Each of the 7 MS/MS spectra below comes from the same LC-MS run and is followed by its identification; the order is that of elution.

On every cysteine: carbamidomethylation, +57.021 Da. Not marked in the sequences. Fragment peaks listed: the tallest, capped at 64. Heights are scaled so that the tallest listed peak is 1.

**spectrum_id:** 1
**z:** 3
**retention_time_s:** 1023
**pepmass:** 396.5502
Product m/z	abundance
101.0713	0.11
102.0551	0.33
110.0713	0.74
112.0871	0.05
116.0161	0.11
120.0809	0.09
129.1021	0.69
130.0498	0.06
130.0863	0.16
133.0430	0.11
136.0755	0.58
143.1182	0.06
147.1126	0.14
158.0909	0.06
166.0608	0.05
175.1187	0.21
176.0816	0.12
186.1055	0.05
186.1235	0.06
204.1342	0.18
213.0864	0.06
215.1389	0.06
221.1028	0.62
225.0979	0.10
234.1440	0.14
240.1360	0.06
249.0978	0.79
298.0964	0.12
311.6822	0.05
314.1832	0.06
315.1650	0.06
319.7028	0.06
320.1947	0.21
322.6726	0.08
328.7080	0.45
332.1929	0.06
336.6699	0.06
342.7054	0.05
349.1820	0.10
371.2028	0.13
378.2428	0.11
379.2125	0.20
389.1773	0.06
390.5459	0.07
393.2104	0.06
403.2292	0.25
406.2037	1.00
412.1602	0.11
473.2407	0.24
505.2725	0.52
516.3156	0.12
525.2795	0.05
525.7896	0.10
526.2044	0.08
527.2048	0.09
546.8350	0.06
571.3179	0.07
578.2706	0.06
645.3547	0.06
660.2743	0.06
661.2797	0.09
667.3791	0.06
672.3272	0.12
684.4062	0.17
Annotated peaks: 101.07 [imm Q] | 102.06 [imm E] | 112.09 [imm R-NH3] | 129.10 [y1-H2O] | 130.09 [y1-NH3] | 147.11 [y1] | 186.12 [y2-H2O] | 204.13 [y2] | 314.18 [y3-H2O] | 315.17 [y3-NH3] | 332.19 [y3] | 336.67 [b5²⁺] | 390.55 [precursor-H2O³⁺] | 393.21 [b6²⁺] | 403.23 [y4] | 516.32 [y5] | 525.28 [b4-H2O] | 645.35 [y6] | 672.33 [b5]
Call: RKEEELAQGK (90%)
Probable co-eluting peptide: KKQEGIVGSSR/3 at m/z 396.89, with 175.12 [y1] | 349.18 [y3] | 406.20 [y4] | 505.27 [y5] | 571.32 [b5] | 684.41 [b6]

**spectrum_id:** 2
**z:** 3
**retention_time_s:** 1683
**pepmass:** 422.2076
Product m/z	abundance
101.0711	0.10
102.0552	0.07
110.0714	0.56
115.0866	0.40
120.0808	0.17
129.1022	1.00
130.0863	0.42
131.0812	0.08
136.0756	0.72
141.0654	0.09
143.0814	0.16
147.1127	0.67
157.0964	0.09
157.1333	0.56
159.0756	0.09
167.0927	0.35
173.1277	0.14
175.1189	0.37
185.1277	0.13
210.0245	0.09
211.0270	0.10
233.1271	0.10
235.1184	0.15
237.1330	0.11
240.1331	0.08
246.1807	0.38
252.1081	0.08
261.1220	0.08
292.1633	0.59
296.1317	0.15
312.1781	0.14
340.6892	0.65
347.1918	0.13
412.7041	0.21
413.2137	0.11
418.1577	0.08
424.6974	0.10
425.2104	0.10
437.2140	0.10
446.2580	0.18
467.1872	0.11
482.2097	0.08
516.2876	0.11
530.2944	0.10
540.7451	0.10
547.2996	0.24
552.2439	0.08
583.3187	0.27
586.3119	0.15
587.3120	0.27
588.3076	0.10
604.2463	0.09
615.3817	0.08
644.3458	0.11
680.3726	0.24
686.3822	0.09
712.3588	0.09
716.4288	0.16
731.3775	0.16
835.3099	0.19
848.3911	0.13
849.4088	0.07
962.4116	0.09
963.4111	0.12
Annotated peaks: 110.07 [imm H] | 129.10 [y1-H2O] | 130.09 [y1-NH3] | 147.11 [y1] | 157.13 [a2] | 185.13 [b2] | 246.18 [y2] | 425.21 [y7²⁺] | 467.19 [internal-HDVD] | 540.75 [y9²⁺] | 712.36 [y6] | 849.41 [y7]
Call: ALACHHDVDVK (99%)

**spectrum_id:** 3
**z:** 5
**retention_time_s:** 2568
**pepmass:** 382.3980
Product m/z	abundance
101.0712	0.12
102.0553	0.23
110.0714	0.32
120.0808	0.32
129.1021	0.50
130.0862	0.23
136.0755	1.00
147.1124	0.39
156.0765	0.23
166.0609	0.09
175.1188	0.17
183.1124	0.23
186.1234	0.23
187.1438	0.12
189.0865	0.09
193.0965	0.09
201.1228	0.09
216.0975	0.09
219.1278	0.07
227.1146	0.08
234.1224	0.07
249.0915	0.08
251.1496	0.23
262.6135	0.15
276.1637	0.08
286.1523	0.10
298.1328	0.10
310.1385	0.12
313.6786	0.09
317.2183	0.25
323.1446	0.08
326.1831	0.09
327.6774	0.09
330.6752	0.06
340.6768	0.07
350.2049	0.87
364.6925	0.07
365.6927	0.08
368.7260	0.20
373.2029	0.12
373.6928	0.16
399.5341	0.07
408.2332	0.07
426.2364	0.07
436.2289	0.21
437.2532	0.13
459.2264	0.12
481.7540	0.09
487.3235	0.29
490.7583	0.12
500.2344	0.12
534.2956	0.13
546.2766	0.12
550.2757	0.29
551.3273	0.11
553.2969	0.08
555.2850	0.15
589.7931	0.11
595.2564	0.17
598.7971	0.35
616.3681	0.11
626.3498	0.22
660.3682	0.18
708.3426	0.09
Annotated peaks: 102.06 [imm E] | 110.07 [imm H] | 120.08 [imm F] | 129.10 [y1-H2O] | 130.09 [y1-NH3] | 136.08 [imm Y] | 147.11 [y1] | 323.14 [internal-HGAG] | 368.73 [y6²⁺] | 399.53 [y10³⁺] | 426.24 [y7²⁺] | 481.75 [y8-H2O²⁺] | 490.76 [y8²⁺] | 546.28 [y9-H2O²⁺] | 555.29 [y9²⁺] | 589.79 [y10-H2O²⁺] | 598.80 [y10²⁺]
Call: IIHGAGYSEEDKRGFTK (90%)

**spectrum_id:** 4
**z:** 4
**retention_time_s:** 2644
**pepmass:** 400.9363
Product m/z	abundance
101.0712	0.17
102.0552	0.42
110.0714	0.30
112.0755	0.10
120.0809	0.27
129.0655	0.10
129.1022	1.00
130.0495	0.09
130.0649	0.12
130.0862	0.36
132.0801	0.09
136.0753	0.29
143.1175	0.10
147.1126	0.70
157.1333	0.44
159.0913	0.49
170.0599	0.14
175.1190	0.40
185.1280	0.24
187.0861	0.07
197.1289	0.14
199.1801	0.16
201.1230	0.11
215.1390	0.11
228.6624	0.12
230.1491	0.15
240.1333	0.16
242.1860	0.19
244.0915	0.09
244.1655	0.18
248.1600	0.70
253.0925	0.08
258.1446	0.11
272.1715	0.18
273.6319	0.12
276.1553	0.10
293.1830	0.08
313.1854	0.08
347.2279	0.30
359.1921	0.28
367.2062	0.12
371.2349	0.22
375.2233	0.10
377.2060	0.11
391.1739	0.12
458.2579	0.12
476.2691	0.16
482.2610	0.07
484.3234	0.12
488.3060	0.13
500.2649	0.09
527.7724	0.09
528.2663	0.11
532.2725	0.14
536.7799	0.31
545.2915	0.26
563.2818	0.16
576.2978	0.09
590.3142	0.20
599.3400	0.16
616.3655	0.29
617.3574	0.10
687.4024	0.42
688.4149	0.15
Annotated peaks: 102.06 [imm E] | 110.07 [imm H] | 129.10 [y1-H2O] | 130.09 [y1-NH3] | 147.11 [y1] | 159.09 [imm W] | 230.15 [y2-H2O] | 248.16 [y2] | 253.09 [b2] | 273.63 [y4-NH3²⁺] | 359.19 [y3-H2O] | 377.21 [y3] | 391.17 [b7²⁺] | 563.28 [y4]
Call: HDGKEVDEGAWETK (90%)

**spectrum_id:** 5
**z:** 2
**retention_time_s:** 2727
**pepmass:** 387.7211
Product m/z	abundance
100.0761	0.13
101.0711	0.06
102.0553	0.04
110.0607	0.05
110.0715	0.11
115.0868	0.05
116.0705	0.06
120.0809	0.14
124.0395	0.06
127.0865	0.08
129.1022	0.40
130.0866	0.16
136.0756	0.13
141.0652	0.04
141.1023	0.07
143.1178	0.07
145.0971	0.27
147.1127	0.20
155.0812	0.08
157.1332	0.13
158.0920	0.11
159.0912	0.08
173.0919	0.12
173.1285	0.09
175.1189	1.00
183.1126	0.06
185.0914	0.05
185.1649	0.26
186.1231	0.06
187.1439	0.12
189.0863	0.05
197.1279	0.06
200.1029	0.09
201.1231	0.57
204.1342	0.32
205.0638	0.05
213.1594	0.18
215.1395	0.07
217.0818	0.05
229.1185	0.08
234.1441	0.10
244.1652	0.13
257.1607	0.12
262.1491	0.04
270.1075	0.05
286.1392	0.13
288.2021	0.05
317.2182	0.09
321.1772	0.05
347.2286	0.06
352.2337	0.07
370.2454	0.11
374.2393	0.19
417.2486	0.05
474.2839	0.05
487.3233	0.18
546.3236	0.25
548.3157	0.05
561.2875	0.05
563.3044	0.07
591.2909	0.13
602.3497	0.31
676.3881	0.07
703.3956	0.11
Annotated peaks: 129.10 [y1-H2O] | 130.09 [y1-NH3] | 145.10 [a2] | 147.11 [y1] | 155.08 [b2-H2O] | 173.09 [b2] | 186.12 [y2-H2O] | 204.13 [y2] | 244.17 [y5²⁺] | 270.11 [b3-H2O] | 286.14 [internal-DLG] | 317.22 [y3] | 374.24 [y4] | 487.32 [y5] | 602.35 [y6] | 703.40 [y7]
Call: ATDLGLGK (99%)

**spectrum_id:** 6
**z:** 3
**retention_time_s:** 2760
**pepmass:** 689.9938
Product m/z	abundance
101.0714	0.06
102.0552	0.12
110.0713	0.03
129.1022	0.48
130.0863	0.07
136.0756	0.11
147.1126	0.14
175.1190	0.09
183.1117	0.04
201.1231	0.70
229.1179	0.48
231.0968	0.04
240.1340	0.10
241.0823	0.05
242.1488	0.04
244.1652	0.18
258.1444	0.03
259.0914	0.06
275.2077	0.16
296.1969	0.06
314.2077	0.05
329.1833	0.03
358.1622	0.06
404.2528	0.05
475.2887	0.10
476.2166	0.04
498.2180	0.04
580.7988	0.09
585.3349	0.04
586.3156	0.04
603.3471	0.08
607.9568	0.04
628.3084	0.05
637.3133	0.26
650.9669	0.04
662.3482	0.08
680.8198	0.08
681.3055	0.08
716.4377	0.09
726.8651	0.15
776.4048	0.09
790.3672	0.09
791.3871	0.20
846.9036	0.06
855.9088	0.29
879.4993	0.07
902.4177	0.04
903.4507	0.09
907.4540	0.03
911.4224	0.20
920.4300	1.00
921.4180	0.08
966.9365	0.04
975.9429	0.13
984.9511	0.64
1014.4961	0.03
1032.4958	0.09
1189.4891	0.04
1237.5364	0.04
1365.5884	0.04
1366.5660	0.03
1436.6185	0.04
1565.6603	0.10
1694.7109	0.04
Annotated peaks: 101.07 [imm Q] | 102.06 [imm E] | 129.10 [y1-H2O] | 130.09 [y1-NH3] | 136.08 [imm Y] | 147.11 [y1] | 201.12 [a2] | 229.12 [b2] | 231.10 [internal-EE-CO] | 240.13 [internal-EK-H2O] | 241.08 [internal-EE-H2O] | 242.15 [internal-LQ] | 258.14 [internal-EK] | 259.09 [internal-EE] | 275.21 [y2] | 329.18 [internal-AEK] | 358.16 [b3] | 404.25 [y3] | 475.29 [y4] | 585.33 [y5-H2O] | 586.32 [y5-NH3] | 603.35 [y5] | 662.35 [y10²⁺] | 716.44 [y6] | 726.87 [y11²⁺] | 791.39 [y12²⁺] | 846.90 [y13-H2O²⁺] | 855.91 [y13²⁺] | 879.50 [y7] | 911.42 [y14-H2O²⁺] | 920.43 [y14²⁺] | 975.94 [y15-H2O²⁺] | 984.95 [y15²⁺] | 1189.49 [b9]
Call: VEEEEERCQYLQAEKK (99%)

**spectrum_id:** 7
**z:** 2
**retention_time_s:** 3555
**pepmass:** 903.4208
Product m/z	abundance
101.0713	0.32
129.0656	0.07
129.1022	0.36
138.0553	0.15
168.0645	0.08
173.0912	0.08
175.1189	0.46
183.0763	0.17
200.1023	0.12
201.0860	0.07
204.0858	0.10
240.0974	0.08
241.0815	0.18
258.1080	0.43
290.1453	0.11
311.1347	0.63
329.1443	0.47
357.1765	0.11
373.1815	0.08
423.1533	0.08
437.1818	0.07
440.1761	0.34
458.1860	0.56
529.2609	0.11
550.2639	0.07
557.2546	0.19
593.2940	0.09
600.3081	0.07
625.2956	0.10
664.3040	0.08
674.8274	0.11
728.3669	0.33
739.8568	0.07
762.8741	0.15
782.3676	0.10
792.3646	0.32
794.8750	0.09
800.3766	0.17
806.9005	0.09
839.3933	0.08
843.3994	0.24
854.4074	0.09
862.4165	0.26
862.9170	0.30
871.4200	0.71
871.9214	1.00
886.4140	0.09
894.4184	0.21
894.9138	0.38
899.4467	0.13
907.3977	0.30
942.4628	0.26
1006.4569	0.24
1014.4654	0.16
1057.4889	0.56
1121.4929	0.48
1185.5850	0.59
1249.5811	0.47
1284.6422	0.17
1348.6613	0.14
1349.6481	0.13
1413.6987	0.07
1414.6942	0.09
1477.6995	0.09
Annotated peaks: 101.07 [imm Q] | 173.09 [a2] | 175.12 [y1] | 183.08 [b2-H2O] | 200.10 [internal-AQ] | 201.09 [b2] | 240.10 [internal-QE-H2O] | 258.11 [internal-QE] | 290.15 [y2] | 311.13 [b3-H2O] | 329.14 [b3] | 357.18 [internal-QEV] | 373.18 [y3-CH4SO] | 437.18 [y3] | 440.18 [b4-H2O] | 458.19 [b4] | 529.26 [a5] | 550.26 [y4] | 557.25 [b5] | 593.29 [y10-CH4SO²⁺] | 600.31 [y5-CH4SO] | 625.30 [y10²⁺] | 664.30 [y5] | 674.83 [y11²⁺] | 728.37 [y6-CH4SO] | 782.37 [b7-H2O] | 792.36 [y6] | 794.88 [y13-NH3²⁺] | 800.38 [b7] | 843.40 [y7-CH4SO] | 871.42 [precursor-CH4SO²⁺] | 871.92 [precursor-CH4SO²⁺ 13C] | 894.42 [precursor-H2O²⁺] | 894.91 [precursor-NH3²⁺] | 899.45 [b8] | 907.40 [y7] | 942.46 [y8-CH4SO] | 1006.46 [y8] | 1014.47 [b9] | 1057.49 [y9-CH4SO] | 1121.49 [y9] | 1185.59 [y10-CH4SO] | 1249.58 [y10] | 1348.66 [y11] | 1413.70 [y12-CH4SO] | 1414.69 [y12-CH4SO 13C] | 1477.70 [y12]
Call: EAQEVKDVDQNLM[Oxidation]DR (99%)

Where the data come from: Biological source: Mus musculus. Sample conditions: genotype: wild type; material: lung; extract: integral membrane fraction (carbonate-extracted); time: adult. Proteolytic enzyme: trypsin.